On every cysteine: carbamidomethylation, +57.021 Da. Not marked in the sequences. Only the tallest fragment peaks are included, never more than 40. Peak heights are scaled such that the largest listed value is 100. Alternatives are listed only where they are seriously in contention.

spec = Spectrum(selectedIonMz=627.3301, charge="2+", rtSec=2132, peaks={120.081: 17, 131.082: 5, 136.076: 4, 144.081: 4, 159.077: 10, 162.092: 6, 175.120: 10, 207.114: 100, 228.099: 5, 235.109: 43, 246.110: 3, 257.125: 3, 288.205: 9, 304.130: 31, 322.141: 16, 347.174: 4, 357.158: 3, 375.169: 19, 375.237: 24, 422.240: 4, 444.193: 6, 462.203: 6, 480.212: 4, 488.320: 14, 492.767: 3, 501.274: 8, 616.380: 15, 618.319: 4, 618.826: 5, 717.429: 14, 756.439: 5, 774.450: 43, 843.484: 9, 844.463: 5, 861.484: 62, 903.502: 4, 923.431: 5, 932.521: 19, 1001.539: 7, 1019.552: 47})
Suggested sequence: SFSASGTQLSLR
Assignment confidence: very strong, 99%
Other possibilities: -
Formula: C53H88N16O19
Theoretical neutral mass: 1252.6412 Da
Precursor mass error: +3.6 ppm
Protein: Ephrin type-A receptor 1 (EPHA1, P21709)
Residues: 340-351
Species: Homo sapiens
Observed mass: 1252.646 Da
Order not fixed by the main ion series: S1-F2
Assigned peaks: 120.08 = F immonium, 131.08 = internal SA-CO, 159.08 = internal SA, 175.12 = y1, 207.11 = a2, 228.10 = internal SAS-H2O, 235.11 = b2, 246.11 = internal SAS, 288.21 = y2, 304.13 = b3-H2O, 322.14 = b3, 375.17 = b4-H2O, 375.24 = y3, 422.24 = y8-H2O^2, 462.20 = b5-H2O, 480.21 = b5, 488.32 = y4, 501.27 = y10-H2O^2, 616.38 = y5, 618.32 = precursor-H2O^2, 618.83 = precursor-H2O^2 iso1, 717.43 = y6, 756.44 = y7-H2O, 774.45 = y7, 844.46 = y8-NH3, 861.48 = y8, 932.52 = y9, 1001.54 = y10-H2O, 1019.55 = y10

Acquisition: The material is from Homo sapiens. Acquired with HCD fragmentation.